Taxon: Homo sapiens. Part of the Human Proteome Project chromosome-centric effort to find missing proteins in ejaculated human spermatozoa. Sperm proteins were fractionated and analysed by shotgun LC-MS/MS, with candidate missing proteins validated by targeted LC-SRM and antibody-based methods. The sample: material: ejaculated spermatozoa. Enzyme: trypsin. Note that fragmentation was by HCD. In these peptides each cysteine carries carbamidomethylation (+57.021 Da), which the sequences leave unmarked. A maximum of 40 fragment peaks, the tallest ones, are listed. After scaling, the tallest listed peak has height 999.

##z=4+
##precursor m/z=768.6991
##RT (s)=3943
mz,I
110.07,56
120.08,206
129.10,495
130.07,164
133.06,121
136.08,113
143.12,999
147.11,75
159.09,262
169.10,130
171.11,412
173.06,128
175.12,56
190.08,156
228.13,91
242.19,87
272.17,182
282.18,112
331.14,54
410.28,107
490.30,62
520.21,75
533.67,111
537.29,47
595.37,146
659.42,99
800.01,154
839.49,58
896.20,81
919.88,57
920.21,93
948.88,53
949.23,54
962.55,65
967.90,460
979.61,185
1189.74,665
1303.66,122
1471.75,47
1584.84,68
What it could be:
1) AVGSATFLRPESGSLPALKPLPLLRPGQAK (confidence 0.90)
Elemental formula: C140H235N39O38 | Calculated mass: 3070.7655 Da | Intensity explained: 71% | Backbone bonds with an ion: 9 of 29 | From protein: Oxysterol-binding protein 2 (OSBP2, Q969R2) | Protein positions: 130-159 | Neutral mass: 3070.767 Da | Order not shown by the fragments: A1-V2, T6-L15, P16-L18, P20-L21, P22-A29
Ion assignments: 120.08 Imm-F; 129.10 y(1)-18; 143.12 a(2); 147.11 y(1); 169.10 int PA; 171.11 b(2); 228.13 b(3); 242.19 int LK; 282.18 int LPA; 410.28 int PALK; 490.30 y(9)^2+; 533.67 y(15)^3+; 595.37 y(11)^2+; 659.42 y(12)^2+; 800.01 y(15)^2+; 896.20 y(25)^3+; 919.88 y(26)^3+; 948.88 y(27)^3+; 967.90 y(28)^3+; 979.61 y(9); 1189.74 y(11)